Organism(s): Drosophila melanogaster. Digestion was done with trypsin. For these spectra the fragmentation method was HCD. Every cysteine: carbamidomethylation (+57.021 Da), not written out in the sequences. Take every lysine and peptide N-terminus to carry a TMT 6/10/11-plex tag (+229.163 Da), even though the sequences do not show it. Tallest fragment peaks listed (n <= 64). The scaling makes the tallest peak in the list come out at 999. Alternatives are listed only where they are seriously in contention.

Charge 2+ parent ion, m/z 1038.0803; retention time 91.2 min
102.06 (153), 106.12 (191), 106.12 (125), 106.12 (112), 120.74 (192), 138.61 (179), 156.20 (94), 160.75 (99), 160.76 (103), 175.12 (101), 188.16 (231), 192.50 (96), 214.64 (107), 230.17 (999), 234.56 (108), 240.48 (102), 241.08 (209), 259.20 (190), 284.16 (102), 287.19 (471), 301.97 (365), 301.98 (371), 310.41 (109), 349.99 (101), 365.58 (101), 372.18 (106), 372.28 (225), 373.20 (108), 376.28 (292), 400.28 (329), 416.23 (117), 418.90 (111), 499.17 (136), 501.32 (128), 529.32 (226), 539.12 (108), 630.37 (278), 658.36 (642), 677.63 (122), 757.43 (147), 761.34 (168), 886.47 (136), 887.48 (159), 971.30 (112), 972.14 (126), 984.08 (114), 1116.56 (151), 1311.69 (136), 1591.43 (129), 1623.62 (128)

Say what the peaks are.
* 102.06 = E immonium
* 230.17 = whole tag
* 259.20 = a1+
* 287.19 = b1+
* 372.18 = internal IEE
* 372.28 = a2+
* 376.28 = y1+
* 400.28 = b2+
* 501.32 = a3+
* 529.32 = b3+
* 630.37 = a4+
* 658.36 = b4+
* 757.43 = b5+
* 886.47 = b6+

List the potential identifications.
- GIEEVEEEELSLLK, 99%

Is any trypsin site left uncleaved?
None were missed.